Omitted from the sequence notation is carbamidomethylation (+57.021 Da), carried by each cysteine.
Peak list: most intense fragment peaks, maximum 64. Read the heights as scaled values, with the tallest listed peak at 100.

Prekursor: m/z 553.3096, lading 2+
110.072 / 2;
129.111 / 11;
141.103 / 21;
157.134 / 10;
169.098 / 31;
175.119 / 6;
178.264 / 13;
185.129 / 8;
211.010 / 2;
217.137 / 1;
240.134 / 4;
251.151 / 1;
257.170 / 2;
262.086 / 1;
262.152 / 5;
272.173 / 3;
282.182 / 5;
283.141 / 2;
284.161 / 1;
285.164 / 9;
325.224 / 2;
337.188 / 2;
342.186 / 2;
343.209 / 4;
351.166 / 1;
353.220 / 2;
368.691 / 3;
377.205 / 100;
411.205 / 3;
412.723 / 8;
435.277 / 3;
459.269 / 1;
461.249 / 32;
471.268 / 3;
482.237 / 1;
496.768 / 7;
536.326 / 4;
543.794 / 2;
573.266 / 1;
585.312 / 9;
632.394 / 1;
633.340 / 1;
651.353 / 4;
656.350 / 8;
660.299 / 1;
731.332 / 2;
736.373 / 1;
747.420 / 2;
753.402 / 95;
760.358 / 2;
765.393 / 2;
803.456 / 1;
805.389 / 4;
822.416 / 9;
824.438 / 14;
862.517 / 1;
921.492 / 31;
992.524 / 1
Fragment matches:
| m/z | ion |
|---|---|
| 175.12 | y1 +R |
| 272.17 | y2 +P |
| 343.21 | y3 +A |
| 471.27 | y4 +Q |
| 585.31 | y5 +N |
| 656.35 | y6 +A |
| 753.40 | y7 +P |
| 377.21 | y7^2 |
| 824.44 | y8 +A |
| 412.72 | y8^2 |
| 921.49 | y9 +P |
| 461.25 | y9^2 |
| 992.52 | y10 +A |
| 496.77 | y10^2 |
| 185.13 | b2 +IA |
| 282.18 | b3 +P |
| 353.22 | b4 +A |
| 736.37 | y7-NH3 |
| 368.69 | y7-NH3^2 |
| 157.13 | a2 |
| 325.22 | a4 |
| 141.10 | internal-AP-CO |
| 169.10 | internal-AP |
| 240.13 | internal-APA |
| 283.14 | internal-PAN |
| 337.19 | internal-APAP |
| 482.24 | internal-PANQA |
Sequences that fit:
#1 IAPAPANQAPR (confidence 99%)
Modified residues: none | Molecular formula: C48H80N16O14 | Mass error: +0.6 ppm | Intensity explained: 81% | Backbone bonds with an ion: 10 of 10 | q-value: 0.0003 | Protein's organism: Rhizobium etli | Observed mass: 1104.605 Da | Order not shown by the fragments: none

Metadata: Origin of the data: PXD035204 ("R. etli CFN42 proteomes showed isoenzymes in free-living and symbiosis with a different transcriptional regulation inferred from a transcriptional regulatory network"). Sample origin: Rhizobium etli CFN 42. Sample details: strain: CFN42; material: free-living cells; setting: free-living culture; time: 6 h growth; medium: minimal medium with ammonium chloride and succinate. Enzyme: trypsin. The fragmentation method was HCD, and the measurements were made on LTQ.